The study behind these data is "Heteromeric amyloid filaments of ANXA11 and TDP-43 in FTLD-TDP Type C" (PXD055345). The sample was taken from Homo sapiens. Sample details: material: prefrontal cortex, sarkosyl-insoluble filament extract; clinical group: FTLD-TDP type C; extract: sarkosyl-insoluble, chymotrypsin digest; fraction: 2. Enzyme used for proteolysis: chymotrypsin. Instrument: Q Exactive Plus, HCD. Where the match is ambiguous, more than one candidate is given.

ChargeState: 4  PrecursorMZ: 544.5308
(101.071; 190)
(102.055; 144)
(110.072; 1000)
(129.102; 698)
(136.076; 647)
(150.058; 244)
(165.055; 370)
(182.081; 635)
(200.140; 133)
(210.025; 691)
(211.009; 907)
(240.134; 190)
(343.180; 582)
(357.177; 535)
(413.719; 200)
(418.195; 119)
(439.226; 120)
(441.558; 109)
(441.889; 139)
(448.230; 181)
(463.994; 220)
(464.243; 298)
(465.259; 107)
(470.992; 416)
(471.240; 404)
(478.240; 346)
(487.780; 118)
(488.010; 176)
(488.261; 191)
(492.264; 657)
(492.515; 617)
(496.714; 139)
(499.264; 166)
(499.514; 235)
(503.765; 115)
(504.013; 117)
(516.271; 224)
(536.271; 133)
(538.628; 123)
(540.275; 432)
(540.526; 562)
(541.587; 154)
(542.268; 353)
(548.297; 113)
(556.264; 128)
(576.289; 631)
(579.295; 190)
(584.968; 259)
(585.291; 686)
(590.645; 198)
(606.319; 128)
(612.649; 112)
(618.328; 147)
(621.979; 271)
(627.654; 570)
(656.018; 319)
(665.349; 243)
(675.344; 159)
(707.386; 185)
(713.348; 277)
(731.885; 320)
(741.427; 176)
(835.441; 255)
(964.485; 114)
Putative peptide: RYQQHLEQKEQQRQIY
P(correct): 99%
Modified residues: none; Molecular formula: C94H147N31O29; Monoisotopic mass: 2174.0981 Da; Precursor mass error: -1.8 ppm; Matched intensity: 44%; Cleavages seen: 12 of 15; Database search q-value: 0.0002; Species: Homo sapiens; Residues whose order the peaks leave open: R1-Q3, Q12-R13
Matched peaks: 182.081 (y1), 707.386 (y5), 835.441 (y6), 964.485 (y7), 675.344 (y10++), 731.885 (y11++), 488.261 (y11+++), 448.230 (b3), 576.289 (b4), 713.348 (b5), 357.177 (b5++), 413.719 (b6++), 478.240 (b7++), 542.268 (b8++), 606.319 (b9++), 584.968 (b13+++), 627.654 (b14+++), 665.349 (b15+++), 548.297 (a4), 540.275 (precursor-NH3++++), 101.071 (Q immonium), 102.055 (E immonium), 110.072 (H immonium), 136.076 (Y immonium), 540.526 (precursor-NH3++++ M+1)